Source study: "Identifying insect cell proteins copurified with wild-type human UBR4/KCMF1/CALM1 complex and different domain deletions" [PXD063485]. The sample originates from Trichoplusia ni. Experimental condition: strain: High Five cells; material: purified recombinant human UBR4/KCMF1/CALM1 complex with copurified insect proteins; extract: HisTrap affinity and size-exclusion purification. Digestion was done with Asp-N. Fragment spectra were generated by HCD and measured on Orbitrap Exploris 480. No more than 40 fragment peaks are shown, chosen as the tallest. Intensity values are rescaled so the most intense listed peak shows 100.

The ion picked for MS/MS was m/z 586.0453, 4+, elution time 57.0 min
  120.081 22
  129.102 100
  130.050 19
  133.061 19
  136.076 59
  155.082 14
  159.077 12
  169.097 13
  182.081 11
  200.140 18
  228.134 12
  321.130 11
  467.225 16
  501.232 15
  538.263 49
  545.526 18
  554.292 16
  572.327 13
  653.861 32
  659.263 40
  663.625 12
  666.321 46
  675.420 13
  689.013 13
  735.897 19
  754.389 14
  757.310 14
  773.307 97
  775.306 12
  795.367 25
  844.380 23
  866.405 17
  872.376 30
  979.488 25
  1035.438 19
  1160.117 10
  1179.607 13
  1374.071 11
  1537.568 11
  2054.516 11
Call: [Acetyl]-SEREDNVYKAKLAEQAERY
Certainty: probable, 90%
Bonds covered: 13 of 18 | Protein match: 14-3-3 protein epsilon (LOC113503197, A0A7E5WJF7) | Location: 2-20 | Observed mass: 2340.152 Da
Peak assignments: 130.050 b1 | 136.076 imm Y | 182.081 y1 | 200.140 int. KA | 321.130 b5-H2O++ | 467.225 y3 | 538.263 y4 | 554.292 y9++ | 653.861 y11++ | 659.263 b5 | 666.321 y5 | 773.307 b6 | 795.367 y6 | 844.380 a7 | 866.405 y7 | 872.376 b7 | 979.488 y8 | 1035.438 b8